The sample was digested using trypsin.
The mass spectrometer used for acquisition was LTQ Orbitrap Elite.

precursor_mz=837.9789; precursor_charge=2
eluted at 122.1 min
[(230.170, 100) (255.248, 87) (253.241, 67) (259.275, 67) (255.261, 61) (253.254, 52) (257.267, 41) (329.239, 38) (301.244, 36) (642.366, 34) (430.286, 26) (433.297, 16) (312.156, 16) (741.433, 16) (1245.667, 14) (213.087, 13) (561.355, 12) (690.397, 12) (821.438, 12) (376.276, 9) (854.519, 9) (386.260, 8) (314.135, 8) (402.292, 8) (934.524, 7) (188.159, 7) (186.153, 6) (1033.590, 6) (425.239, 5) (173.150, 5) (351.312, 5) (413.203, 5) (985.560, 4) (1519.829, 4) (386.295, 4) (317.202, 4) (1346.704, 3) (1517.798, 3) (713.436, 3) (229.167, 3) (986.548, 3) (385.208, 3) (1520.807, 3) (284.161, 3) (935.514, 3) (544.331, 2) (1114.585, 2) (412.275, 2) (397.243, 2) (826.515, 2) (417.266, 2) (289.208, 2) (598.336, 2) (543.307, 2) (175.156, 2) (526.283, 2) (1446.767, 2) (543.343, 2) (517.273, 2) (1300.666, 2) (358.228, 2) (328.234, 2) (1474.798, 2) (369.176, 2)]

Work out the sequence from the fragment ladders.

The precursor m/z of 837.9789 at charge 2+ translates to a neutral mass of 1673.943 Da.

From a start of water plus a proton (19.018), the y ions read from the C-terminal end:
y1 376.276: +357.258 = K(+229.16)
y2 433.297: +57.021 = G
y3 561.355: +128.058 = Q
y4 690.397: +129.042 = E
y5 821.438: +131.041 = M
y6 934.524: +113.086 = L/I
y7 1033.590: +99.066 = V
y9 1245.667: +212.077 = a gap that may be D + P (this step gives no order)
Mass difference, last y ion to MH+: 429.28 = a gap that may be L/I + S, or T + V, after taking off the terminal +229.16 (this step gives no order)

b series, read from the N-terminus, starting from a proton (1.007):
b1 329.239: +328.232 = V with the terminal +229.16
b2 430.286: +101.047 = T
b4 642.366: +212.080 = a gap that may be D + P (this step gives no order)
b5 741.433: +99.067 = V
b6 854.519: +113.086 = L/I
b7 985.560: +131.041 = M

Putting the steps together: (tmt)-VT[gap 212.080]VLMEQGK(tmt). This is not a full sequence. Read L as L or I.

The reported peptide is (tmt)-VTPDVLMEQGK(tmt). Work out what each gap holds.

212.080 = PD (calculated 212.080)
The whole peptide comes to 1673.943 Da, against 1673.943 measured.

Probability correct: 0.99
Interpreted peaks: 230.170 [cleaved tag]; 301.244 [a1]; 312.156 [PDV internal]; 314.135 [TPD internal]; 329.239 [b1]; 376.276 [y1]; 402.292 [a2]; 412.275 [b2-H2O]; 413.203 [TPDV internal]; 425.239 [PDVL internal]; 430.286 [b2]; 433.297 [y2]; 543.343 [y3-H2O]; 544.331 [y3-NH3]; 561.355 [y3]; 642.366 [b4]; 690.397 [y4]; 713.436 [a5]; 741.433 [b5]; 821.438 [y5]; 854.519 [b6]; 934.524 [y6]; 985.560 [b7]; 1033.590 [y7]; 1245.667 [y9]